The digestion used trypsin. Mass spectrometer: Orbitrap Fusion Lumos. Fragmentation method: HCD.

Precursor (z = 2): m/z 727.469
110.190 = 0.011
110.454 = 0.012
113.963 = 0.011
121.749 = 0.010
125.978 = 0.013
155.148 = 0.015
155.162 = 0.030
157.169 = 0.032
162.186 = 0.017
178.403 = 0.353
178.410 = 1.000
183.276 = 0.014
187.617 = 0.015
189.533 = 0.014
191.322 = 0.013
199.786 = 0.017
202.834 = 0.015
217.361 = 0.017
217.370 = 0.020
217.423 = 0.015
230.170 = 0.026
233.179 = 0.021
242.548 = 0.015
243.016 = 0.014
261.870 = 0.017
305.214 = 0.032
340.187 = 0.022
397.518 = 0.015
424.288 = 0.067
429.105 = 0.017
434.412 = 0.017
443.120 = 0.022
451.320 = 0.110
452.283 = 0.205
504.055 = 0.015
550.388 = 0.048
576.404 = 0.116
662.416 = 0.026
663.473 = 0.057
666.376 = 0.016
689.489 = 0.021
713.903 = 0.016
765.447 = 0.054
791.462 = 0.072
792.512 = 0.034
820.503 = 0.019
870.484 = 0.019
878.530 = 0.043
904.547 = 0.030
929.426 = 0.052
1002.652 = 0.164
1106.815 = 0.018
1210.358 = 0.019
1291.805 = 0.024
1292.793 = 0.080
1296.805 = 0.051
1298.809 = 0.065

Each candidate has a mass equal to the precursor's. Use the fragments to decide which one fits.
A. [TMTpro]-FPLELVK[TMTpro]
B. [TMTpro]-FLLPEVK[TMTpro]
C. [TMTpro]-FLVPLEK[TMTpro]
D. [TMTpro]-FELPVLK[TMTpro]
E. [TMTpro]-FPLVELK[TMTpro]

A, which is [TMTpro]-FPLELVK[TMTpro]. b and y ions matched: 9 for A, 5 for B, 3 for C, 5 for D and 5 for E.

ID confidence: 0.99
Annotated peaks: 451.32 is y1, 550.39 is y2, 663.47 is y3, 792.51 is y4, 1002.65 is y6, 452.28 is b1, 662.42 is b3, 791.46 is b4, 904.55 is b5, 424.29 is a1, 340.19 is internal PLE, 305.21 is intact tag